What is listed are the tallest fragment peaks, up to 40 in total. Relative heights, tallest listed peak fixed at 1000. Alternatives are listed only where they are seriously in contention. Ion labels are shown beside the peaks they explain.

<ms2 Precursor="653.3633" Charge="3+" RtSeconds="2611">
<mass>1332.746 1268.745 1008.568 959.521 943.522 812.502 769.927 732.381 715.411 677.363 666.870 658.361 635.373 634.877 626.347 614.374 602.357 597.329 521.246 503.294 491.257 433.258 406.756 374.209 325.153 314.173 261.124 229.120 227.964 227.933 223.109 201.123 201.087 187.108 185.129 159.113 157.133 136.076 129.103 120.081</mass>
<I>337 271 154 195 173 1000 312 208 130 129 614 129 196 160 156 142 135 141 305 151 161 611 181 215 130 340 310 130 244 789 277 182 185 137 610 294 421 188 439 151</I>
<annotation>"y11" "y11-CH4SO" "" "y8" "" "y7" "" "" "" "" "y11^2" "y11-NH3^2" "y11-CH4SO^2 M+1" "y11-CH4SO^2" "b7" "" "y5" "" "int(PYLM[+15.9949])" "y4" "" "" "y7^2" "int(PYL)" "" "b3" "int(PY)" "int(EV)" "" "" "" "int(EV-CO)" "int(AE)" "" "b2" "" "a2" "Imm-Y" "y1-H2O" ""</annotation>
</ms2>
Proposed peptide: IAEVGGVPYLM[+15.9949]PLVNNKK
Certainty: 90%
Mods: oxidation on M11
Elemental formula: C89H148N22O25S
Monoisotopic mass: 1957.0707 Da
Bonds covered: 7 of 17
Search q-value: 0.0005
Precursor neutral mass: 1957.068 Da
Stretches of unproven order: I1-A2, V4-V7, P8-L10, P12-L13, N15-K18

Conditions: Species in the dataset: Mus musculus and Heterocephalus glaber. Conditions of this sample: extract: in-gel tryptic digest. The digest was prepared with trypsin. The spectra come from Orbitrap Exploris 480, and fragmentation was by HCD.